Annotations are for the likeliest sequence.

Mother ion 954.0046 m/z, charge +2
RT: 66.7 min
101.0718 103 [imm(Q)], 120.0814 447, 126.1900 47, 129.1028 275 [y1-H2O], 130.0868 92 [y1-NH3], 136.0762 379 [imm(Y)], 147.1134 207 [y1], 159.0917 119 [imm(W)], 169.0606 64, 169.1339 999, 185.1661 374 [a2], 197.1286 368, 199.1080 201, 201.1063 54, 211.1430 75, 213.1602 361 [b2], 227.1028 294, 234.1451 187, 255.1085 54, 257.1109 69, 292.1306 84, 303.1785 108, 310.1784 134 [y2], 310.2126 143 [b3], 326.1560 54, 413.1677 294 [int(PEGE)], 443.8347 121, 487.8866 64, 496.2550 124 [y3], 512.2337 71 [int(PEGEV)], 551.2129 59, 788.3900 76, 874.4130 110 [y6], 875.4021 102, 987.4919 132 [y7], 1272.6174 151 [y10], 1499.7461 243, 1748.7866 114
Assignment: VLPVPEGEVLSYQWYK
Estimated probability: 99%
Chemical formula: C92H135N19O25
Matched intensity: 44%
From protein: Ig-like domain-containing protein (HMPREF9195_00510, A0AA87TFS6)

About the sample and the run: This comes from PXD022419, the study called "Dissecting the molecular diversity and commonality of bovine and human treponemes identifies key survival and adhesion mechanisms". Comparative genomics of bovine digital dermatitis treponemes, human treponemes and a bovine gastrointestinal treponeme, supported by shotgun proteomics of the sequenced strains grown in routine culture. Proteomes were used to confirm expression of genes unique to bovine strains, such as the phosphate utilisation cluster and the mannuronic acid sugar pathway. Conditions of this sample: material: cell pellet. The digest was prepared with trypsin. Data acquired on Q Exactive.